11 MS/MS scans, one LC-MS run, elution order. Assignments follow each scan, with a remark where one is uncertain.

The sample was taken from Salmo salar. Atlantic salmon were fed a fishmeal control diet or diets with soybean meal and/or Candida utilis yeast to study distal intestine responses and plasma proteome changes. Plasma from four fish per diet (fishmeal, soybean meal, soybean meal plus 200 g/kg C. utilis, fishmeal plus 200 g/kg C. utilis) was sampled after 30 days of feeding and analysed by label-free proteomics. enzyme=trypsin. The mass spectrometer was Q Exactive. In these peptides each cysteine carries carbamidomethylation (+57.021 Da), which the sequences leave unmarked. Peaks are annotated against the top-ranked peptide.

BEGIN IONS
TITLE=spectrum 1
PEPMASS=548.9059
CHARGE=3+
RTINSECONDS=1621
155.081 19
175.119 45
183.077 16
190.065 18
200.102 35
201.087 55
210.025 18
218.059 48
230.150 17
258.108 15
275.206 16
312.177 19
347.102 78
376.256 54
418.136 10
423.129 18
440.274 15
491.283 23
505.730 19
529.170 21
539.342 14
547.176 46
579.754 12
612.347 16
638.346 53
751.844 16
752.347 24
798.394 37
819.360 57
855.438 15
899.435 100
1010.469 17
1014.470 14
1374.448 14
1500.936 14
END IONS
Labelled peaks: 183.077 -> int EA-H2O | 190.065 -> a2+ | 200.102 -> int AQ | 201.087 -> int EA | 218.059 -> b2+ | 230.150 -> int TK | 258.108 -> int GEA | 275.206 -> y2+ | 347.102 -> b3+ | 376.256 -> y3+ | 418.136 -> b4+ | 491.283 -> y4+ | 505.730 -> y8-NH3++ | 529.170 -> b5-H2O+ | 547.176 -> b5+ | 638.346 -> y5+ | 798.394 -> y6+ | 899.435 -> y7+ | 1010.469 -> y8-NH3+
Peptide candidates:
1. CGEAEAQTCFDTKK	0.99

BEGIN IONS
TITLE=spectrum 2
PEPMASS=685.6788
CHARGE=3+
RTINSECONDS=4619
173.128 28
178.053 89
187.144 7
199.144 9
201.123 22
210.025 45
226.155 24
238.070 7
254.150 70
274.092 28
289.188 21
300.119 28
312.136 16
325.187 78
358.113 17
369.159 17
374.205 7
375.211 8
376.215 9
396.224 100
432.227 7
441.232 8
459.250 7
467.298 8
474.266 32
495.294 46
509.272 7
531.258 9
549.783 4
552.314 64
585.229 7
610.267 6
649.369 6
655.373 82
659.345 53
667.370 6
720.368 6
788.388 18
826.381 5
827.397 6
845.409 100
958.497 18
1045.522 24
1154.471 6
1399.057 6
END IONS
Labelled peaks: 201.123 -> y2-NH3+ | 226.155 -> a2+ | 254.150 -> b2+ | 289.188 -> y3+ | 325.187 -> b3+ | 396.224 -> b4+ | 467.298 -> a5+ | 474.266 -> y5+ | 495.294 -> b5+ | 552.314 -> b6+ | 649.369 -> b7+ | 659.345 -> y7+ | 788.388 -> y8+ | 827.397 -> y9-H2O+ | 845.409 -> y9+ | 958.497 -> y10+ | 1045.522 -> y11+
Peptide candidates:
1. [+26.0157]-VQAAVGPMTESLGEGQGQAAK	0.90

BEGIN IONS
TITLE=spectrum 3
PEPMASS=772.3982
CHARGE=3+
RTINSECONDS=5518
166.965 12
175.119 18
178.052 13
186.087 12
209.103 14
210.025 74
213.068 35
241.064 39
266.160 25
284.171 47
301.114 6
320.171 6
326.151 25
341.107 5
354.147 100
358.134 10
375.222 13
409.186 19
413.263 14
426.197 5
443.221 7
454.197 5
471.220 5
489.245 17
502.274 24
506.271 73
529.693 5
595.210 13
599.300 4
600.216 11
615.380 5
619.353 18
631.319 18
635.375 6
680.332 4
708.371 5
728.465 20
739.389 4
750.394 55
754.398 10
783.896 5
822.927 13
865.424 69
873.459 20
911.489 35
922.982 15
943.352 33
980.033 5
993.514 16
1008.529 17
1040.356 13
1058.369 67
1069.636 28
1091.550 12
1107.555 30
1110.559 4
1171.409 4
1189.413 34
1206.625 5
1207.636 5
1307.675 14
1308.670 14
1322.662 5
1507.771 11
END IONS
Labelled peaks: 175.119 -> y1+ | 301.114 -> b3+ | 341.107 -> b4-NH3+ | 358.134 -> b4+ | 443.221 -> a5+ | 454.197 -> b5-NH3+ | 471.220 -> b5+ | 489.245 -> y4-NH3+ | 506.271 -> y4+ | 619.353 -> y5+ | 750.394 -> y6+ | 754.398 -> y13++ | 822.927 -> y14++ | 865.424 -> y7+ | 873.459 -> y15++ | 922.982 -> y16++ | 993.514 -> y8+ | 1091.550 -> b11-H2O+ | 1107.555 -> y9+ | 1206.625 -> y10+ | 1207.636 -> y10+ isotope | 1307.675 -> y11+ | 1308.670 -> y11+ isotope | 1322.662 -> b13+ | 1507.771 -> y13+
Peptide candidates:
1. N[+0.9840]GQGLVTHSLTVNKDMIPSFR	0.85
2. NGQ[+0.9840]GLVTHSLTVNKDMIPSFR	0.05
The doubt is over which residue is modified.

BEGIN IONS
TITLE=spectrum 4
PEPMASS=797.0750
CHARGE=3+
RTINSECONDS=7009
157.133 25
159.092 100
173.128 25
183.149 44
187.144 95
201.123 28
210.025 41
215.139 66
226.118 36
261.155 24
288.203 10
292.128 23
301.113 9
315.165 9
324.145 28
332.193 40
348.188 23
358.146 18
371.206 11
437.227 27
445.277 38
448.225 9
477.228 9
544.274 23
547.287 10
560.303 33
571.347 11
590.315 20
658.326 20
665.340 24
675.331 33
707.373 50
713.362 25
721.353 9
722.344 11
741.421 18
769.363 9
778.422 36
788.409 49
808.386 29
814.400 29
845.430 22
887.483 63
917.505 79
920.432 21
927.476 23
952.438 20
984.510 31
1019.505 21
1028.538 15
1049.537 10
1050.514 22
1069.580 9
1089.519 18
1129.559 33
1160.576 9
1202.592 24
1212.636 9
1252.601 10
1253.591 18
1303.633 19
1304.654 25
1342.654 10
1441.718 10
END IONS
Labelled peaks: 226.118 -> b2-NH3+ | 261.155 -> y2+ | 292.128 -> b5-NH3++ | 445.277 -> y4+ | 544.274 -> int PIFN[+0.9840]A | 560.303 -> y5+ | 707.373 -> y6+ | 713.362 -> b6+ | 788.409 -> y14++ | 814.400 -> b7+ | 917.505 -> y8+ | 984.510 -> b9+ | 1028.538 -> y9-H2O+ | 1160.576 -> y10-NH3+ | 1212.636 -> b11+
Peptide candidates:
1. KNPEMITIGIDMEPIFN[+0.9840]AINK	0.85
2. none of these	0.15

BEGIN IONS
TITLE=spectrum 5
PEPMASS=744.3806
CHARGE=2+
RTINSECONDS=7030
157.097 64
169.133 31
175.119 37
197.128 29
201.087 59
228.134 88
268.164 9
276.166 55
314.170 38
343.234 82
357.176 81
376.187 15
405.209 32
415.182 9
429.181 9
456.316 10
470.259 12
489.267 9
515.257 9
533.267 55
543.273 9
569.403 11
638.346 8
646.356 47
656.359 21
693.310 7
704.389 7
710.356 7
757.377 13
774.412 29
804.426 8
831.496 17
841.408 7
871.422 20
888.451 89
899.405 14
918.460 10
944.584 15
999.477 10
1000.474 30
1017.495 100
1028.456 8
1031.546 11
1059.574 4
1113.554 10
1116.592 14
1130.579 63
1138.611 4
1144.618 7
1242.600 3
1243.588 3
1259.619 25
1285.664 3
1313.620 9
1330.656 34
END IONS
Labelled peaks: 157.097 -> b2+ | 175.119 -> y1+ | 228.134 -> b3+ | 268.164 -> int GPI | 357.176 -> b4+ | 1113.554 -> y11-NH3+ | 1130.579 -> y11+ | 1242.600 -> y12-NH3+ | 1259.619 -> y12+ | 1313.620 -> y13-NH3+ | 1330.656 -> y13+
Peptide candidates:
1. GVAEGTGGPISEKER with an M+1 precursor	0.60
2. none of these	0.40

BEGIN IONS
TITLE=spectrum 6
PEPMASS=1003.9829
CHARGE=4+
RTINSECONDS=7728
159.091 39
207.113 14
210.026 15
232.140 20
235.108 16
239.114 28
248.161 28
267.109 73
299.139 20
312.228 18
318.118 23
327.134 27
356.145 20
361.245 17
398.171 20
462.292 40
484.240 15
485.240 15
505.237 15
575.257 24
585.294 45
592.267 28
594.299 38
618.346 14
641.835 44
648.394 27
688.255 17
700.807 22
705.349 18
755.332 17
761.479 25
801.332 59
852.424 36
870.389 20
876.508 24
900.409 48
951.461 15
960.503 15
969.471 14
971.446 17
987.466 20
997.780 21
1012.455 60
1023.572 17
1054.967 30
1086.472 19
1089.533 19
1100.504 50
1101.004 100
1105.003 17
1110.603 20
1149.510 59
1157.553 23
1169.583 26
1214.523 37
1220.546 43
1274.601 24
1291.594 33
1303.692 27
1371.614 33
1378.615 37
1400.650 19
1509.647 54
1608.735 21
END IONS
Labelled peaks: 248.161 -> y2+ | 361.245 -> y3+ | 462.292 -> y4+ | 648.394 -> y6+ | 761.479 -> y7+ | 870.389 -> b10-H2O+ | 876.508 -> y8+ | 969.471 -> b11-H2O+ | 987.466 -> b11+ | 1023.572 -> y9+ | 1100.504 -> y19++ | 1101.004 -> y19++ isotope | 1110.603 -> y10+ | 1169.583 -> b13-H2O+
Peptide candidates:
1. ASGNGEATLSVVTLYYALPEEKDSDCESFDLSVTLTK with an M+3 precursor	0.90

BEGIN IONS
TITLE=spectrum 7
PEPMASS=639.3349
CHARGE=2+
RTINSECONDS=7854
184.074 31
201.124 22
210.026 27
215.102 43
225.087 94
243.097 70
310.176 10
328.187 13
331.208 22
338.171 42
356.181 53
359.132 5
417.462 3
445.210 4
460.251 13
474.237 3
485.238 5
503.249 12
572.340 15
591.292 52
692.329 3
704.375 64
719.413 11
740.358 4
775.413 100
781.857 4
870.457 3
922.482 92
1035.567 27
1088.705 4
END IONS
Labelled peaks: 201.124 -> int SL | 215.102 -> a2+ | 225.087 -> b2-H2O+ | 243.097 -> b2+ | 328.187 -> a3+ | 331.208 -> y3+ | 338.171 -> b3-H2O+ | 356.181 -> b3+ | 445.210 -> int AIME | 460.251 -> y4+ | 485.238 -> b4-H2O+ | 503.249 -> b4+ | 591.292 -> y5+ | 704.375 -> y6+ | 775.413 -> y7+ | 922.482 -> y8+ | 1035.567 -> y9+
Peptide candidates:
1. [+26.0157]-ESLFAIMEVGR	0.90

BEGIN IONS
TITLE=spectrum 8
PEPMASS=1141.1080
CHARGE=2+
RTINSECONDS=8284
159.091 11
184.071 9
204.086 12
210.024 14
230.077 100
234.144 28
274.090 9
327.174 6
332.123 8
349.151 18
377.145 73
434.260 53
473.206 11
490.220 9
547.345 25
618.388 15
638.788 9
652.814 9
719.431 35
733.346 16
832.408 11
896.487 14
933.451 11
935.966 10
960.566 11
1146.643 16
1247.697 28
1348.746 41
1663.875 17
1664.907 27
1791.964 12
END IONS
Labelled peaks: 159.091 -> W immonium | 230.077 -> b2+ | 234.144 -> y2+ | 349.151 -> a3+ | 377.145 -> b3+ | 434.260 -> y4+ | 473.206 -> b4-NH3+ | 490.220 -> b4+ | 547.345 -> y5+ | 618.388 -> y6+ | 652.814 -> b11-NH3++ | 719.431 -> y7+ | 733.346 -> b6+ | 832.408 -> b14++ | 896.487 -> y16++ | 933.451 -> b8+ | 960.566 -> y9+ | 1146.643 -> y10+ | 1247.697 -> y11+ | 1348.746 -> y12+ | 1663.875 -> y15+ | 1791.964 -> y16+
Peptide candidates:
1. N[+0.9840]NFLKDSITTWQITAISLSK	0.50
2. NN[+0.9840]FLKDSITTWQITAISLSK	0.45
The doubt is over which residue is modified.

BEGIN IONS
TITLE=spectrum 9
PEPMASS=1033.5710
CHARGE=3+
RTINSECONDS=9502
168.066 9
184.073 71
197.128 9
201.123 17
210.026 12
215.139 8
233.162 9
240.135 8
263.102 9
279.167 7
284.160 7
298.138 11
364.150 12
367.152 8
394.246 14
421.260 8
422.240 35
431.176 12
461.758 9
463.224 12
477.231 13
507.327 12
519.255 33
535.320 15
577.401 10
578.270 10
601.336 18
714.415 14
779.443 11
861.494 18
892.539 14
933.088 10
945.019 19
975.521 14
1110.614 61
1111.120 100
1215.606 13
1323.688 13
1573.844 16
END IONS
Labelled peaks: 201.123 -> b2+ | 298.138 -> b3-H2O+ | 364.150 -> int TDF | 422.240 -> int LPPN | 463.224 -> b4+ | 477.231 -> int TDFL | 519.255 -> y4+ | 535.320 -> int PPNLL | 1110.614 -> y19++ | 1111.120 -> y19++ isotope | 1215.606 -> y10+
Peptide candidates:
1. VTDFLTSLPPNLLLMLINAVHFKGEWK with an M+2 precursor	0.55
2. none of these	0.45

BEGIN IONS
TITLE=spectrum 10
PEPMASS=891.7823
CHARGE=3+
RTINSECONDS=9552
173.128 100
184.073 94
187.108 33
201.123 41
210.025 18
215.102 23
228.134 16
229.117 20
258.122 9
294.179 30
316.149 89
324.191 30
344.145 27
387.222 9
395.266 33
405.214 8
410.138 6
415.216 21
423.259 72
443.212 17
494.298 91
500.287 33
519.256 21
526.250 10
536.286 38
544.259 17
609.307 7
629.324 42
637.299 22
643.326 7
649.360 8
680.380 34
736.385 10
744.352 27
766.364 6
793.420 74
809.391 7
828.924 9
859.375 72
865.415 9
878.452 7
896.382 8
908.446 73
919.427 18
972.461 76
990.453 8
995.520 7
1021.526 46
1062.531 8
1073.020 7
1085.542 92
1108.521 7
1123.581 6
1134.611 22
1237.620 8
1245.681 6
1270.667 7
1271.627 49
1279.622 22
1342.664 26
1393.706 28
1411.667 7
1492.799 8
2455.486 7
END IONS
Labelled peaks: 173.128 -> a2+ | 201.123 -> b2+ | 294.179 -> y2+ | 316.149 -> b3+ | 344.145 -> int DVE | 387.222 -> a4+ | 405.214 -> y3-NH3+ | 410.138 -> int MYD | 415.216 -> b4+ | 443.212 -> int DVEV | 519.256 -> y4-NH3+ | 526.250 -> b5-H2O+ | 536.286 -> y4+ | 544.259 -> b5+ | 643.326 -> b6+ | 649.360 -> y5+ | 736.385 -> y6+ | 793.420 -> y7+ | 908.446 -> y8+ | 919.427 -> b8-H2O+ | 1021.526 -> y9+ | 1134.611 -> y10+ | 1279.622 -> b11+ | 1393.706 -> y12+ | 1492.799 -> y13+
Peptide candidates:
1. SIDVEVMYDKVMQLLDGSINQFK with an M+1 precursor	0.99

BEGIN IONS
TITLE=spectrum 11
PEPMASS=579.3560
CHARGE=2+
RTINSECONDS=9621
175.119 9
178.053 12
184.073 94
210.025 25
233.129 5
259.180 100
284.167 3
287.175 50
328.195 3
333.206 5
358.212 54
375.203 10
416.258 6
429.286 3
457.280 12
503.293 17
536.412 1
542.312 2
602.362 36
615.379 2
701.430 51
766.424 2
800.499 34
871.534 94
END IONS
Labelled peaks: 175.119 -> y1+ | 259.180 -> a2+ | 287.175 -> b2+ | 328.195 -> y3-NH3+ | 358.212 -> b3+ | 416.258 -> y4+ | 429.286 -> a4+ | 457.280 -> b4+ | 503.293 -> y5+ | 602.362 -> y6+ | 701.430 -> y7+ | 800.499 -> y8+ | 871.534 -> y9+
Peptide candidates:
1. [+26.0157]-FLAVVVSALGR	0.80
2. none of these	0.20